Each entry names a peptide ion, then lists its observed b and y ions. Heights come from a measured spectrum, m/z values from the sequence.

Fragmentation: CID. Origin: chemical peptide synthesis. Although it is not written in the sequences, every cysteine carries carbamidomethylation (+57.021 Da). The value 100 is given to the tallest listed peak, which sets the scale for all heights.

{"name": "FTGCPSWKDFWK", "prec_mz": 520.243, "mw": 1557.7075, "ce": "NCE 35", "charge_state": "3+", "msms": [[706.327,100,"y11^2"],[706.808,100,"b11^2"],[249.123,28,"b2"],[547.277,12,"y8^2"],[480.261,7,"y3"],[627.292,4,"y9^2"],[1093.547,3,"y8"],[540.234,3,"b9^2"],[723.382,2,"y5"],[595.287,2,"y4"],[466.175,1,"b4"],[455.235,1,"y6^2"],[333.192,1,"y2"],[362.195,1,"y5^2"],[498.751,1,"y7^2"],[909.462,1,"y6"],[482.721,1,"b8^2"],[836.340,1,"b7"],[306.145,1,"b3"],[298.147,1,"y4^2"],[1226.530,1,"b10"],[996.494,1,"y7"],[563.228,1,"b5"],[1079.462,1,"b9"],[147.113,1,"y1"],[613.769,1,"b10^2"],[240.634,1,"y3^2"],[167.100,1,"y2^2"],[964.435,1,"b8"],[1253.577,1,"y9"],[1310.599,1,"y10"]]}

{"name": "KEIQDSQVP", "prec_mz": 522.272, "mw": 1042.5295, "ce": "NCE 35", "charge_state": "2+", "msms": [[928.473,100,"b8"],[464.740,46,"b8^2"],[499.287,12,"b4"],[829.405,10,"b7"],[415.206,4,"b7^2"],[430.230,4,"y4"],[371.229,3,"b3"],[215.139,3,"y2"],[673.315,2,"y6"],[614.314,2,"b5"],[786.399,2,"y7"],[701.346,1,"b6"],[343.198,1,"y3"],[351.177,1,"b6^2"],[545.257,1,"y5"]]}

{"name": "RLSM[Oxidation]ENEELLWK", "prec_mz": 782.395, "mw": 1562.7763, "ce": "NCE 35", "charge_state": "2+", "msms": [[1231.599,100,"b10"],[1118.515,38,"b9"],[1005.431,36,"b8"],[333.192,35,"y2"],[559.360,24,"y4"],[559.761,24,"b9^2"],[1417.678,22,"b11"],[876.388,12,"b7"],[446.276,11,"y3"],[688.403,10,"y5"],[709.343,8,"b11^2"],[633.302,6,"b5"],[503.219,5,"b8^2"],[931.488,5,"y7"],[616.303,4,"b10^2"],[270.192,3,"b2"],[747.345,3,"b6"],[504.260,2,"b4"],[438.698,2,"b7^2"],[1060.531,2,"y8"],[817.445,1,"y6"],[1294.598,1,"y10"],[1407.682,1,"y11"],[357.224,1,"b3"],[1207.566,1,"y9"],[374.176,1,"b6^2"],[466.248,1,"y7^2"],[647.803,1,"y10^2"],[604.287,1,"y9^2"]]}

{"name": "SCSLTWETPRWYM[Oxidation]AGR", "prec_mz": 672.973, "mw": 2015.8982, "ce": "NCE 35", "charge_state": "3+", "msms": [[885.425,100,"y14^2"],[785.367,41,"y12^2"],[734.843,32,"y11^2"],[735.313,32,"b6"],[841.909,22,"y13^2"],[641.803,17,"y10^2"],[577.282,15,"y9^2"],[526.758,13,"y8^2"],[248.070,7,"b2"],[609.782,3,"b10^2"],[335.102,3,"b3"],[549.234,3,"b5"],[448.186,2,"b4"],[450.213,2,"y4"],[864.356,2,"b7"],[965.440,2,"y15^2"],[857.871,1,"b13^2"],[478.232,1,"y7^2"],[702.822,1,"b11^2"],[784.354,1,"b12^2"],[799.356,1,"y6"],[613.276,1,"y5"],[400.181,1,"y6^2"],[893.390,1,"b14^2"],[955.457,1,"y7"],[1052.509,1,"y8"],[232.140,1,"y2"],[1218.557,1,"b10"],[303.178,1,"y3"],[1062.456,1,"b9"],[307.142,1,"y5^2"],[225.610,1,"y4^2"]]}

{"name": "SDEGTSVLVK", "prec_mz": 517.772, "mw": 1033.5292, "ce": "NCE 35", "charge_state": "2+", "msms": [[703.435,100,"y7"],[832.477,94,"y8"],[203.066,47,"b2"],[545.366,39,"y5"],[332.109,31,"b3"],[888.431,28,"b9"],[646.413,26,"y6"],[359.265,20,"y3"],[490.178,20,"b5"],[416.742,19,"y8^2"],[246.181,13,"y2"],[789.362,11,"b8"],[458.334,9,"y4"],[474.256,8,"y9^2"],[389.130,8,"b4"],[676.278,6,"b7"],[577.210,3,"b6"],[147.113,3,"y1"],[947.504,1,"y9"],[323.710,1,"y6^2"],[352.221,1,"y7^2"],[273.186,1,"y5^2"]]}

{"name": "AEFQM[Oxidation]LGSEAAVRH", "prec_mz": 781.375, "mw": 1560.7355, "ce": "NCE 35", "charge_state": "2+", "msms": [[826.417,100,"y8"],[681.335,85,"y12^2"],[939.501,49,"y9"],[1406.673,38,"b13"],[553.320,31,"y5"],[312.178,30,"y2"],[1086.536,28,"y10"],[682.363,25,"y6"],[482.283,24,"y4"],[411.246,16,"y3"],[1250.572,15,"b12"],[769.395,14,"y7"],[736.333,13,"b6"],[1151.504,11,"b11"],[623.249,11,"b5"],[607.801,10,"y11^2"],[1080.467,8,"b10"],[543.772,6,"y10^2"],[1009.430,6,"b9"],[745.856,6,"y13^2"],[703.840,5,"b13^2"],[1214.595,5,"y11"],[476.214,5,"b4"],[348.155,3,"b3"],[880.387,3,"b8"],[1361.663,2,"y12"],[793.355,2,"b7"],[470.254,1,"y9^2"],[385.201,1,"y7^2"]]}

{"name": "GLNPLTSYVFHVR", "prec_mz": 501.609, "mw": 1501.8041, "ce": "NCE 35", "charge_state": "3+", "msms": [[609.835,100,"y10^2"],[666.857,97,"y11^2"],[285.156,14,"b3"],[171.113,11,"b2"],[615.319,4,"b11^2"],[411.246,3,"y3"],[558.315,3,"y4"],[454.243,1,"y7^2"],[561.309,1,"y9^2"],[657.383,1,"y5"],[504.767,1,"y8^2"],[382.208,1,"b4"],[683.372,1,"b7"],[329.195,1,"y5^2"],[274.187,1,"y2"],[596.340,1,"b6"],[1008.526,1,"y8"],[820.446,1,"y6"],[907.478,1,"y7"],[175.119,1,"y1"],[723.399,1,"y12^2"],[846.436,1,"b8"],[945.504,1,"b9"],[664.854,1,"b12^2"],[1121.610,1,"y9"],[1092.572,1,"b10"]]}

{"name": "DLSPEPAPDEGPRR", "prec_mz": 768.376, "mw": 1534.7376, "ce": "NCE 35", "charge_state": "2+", "msms": [[710.863,100,"y13^2"],[497.757,31,"y9^2"],[614.337,25,"y5"],[610.805,12,"y11^2"],[654.321,8,"y12^2"],[485.294,7,"y4"],[922.415,6,"b9"],[807.388,3,"b8"],[994.506,3,"y9"],[413.712,2,"y7^2"],[826.417,2,"y7"],[1051.458,2,"b10"],[1361.633,2,"b13"],[542.246,1,"b5"],[1220.602,1,"y11"],[729.364,1,"y6"],[562.278,1,"y10^2"],[316.150,1,"b3"],[449.230,1,"y8^2"],[897.454,1,"y8"],[639.298,1,"b6"],[428.273,1,"y3"],[413.203,1,"b4"],[1307.634,1,"y12"],[229.118,1,"b2"],[1123.549,1,"y10"],[1108.479,1,"b11"],[331.220,1,"y2"],[1205.532,1,"b12"]]}

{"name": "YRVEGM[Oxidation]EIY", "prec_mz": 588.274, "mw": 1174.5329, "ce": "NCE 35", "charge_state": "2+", "msms": [[497.737,100,"b8^2"],[994.466,50,"b8"],[881.382,31,"b7"],[441.195,22,"b7^2"],[182.081,11,"y1"],[548.283,8,"b4"],[752.340,8,"b6"],[295.165,4,"y2"],[419.240,3,"b3"],[320.172,3,"b2"],[856.376,3,"y7"],[424.208,2,"y3"],[628.265,2,"y5"],[303.156,2,"b5^2"],[376.673,1,"b6^2"],[605.304,1,"b5"],[757.307,1,"y6"],[571.243,1,"y4"],[506.742,1,"y8^2"],[1012.477,1,"y8"]]}

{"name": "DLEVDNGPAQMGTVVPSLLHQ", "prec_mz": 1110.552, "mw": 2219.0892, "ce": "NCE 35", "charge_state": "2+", "msms": [[694.388,100,"y6"],[793.457,57,"y7"],[1050.594,21,"y10"],[892.525,7,"y8"],[1039.469,7,"b10"],[1037.517,5,"b20^2"],[993.573,5,"y9"],[882.441,4,"y17^2"],[931.975,4,"y18^2"],[743.321,3,"b7"],[996.496,3,"y19^2"],[510.303,2,"y4"],[911.411,2,"b9"],[824.927,2,"y16^2"],[397.219,2,"y3"],[597.336,2,"y5"],[686.299,2,"b6"],[457.229,1,"b4"],[767.906,1,"y15^2"],[840.373,1,"b8"],[572.256,1,"b5"],[358.161,1,"b3"],[739.395,1,"y14^2"],[525.801,1,"y10^2"],[591.321,1,"y11^2"],[655.350,1,"y12^2"]]}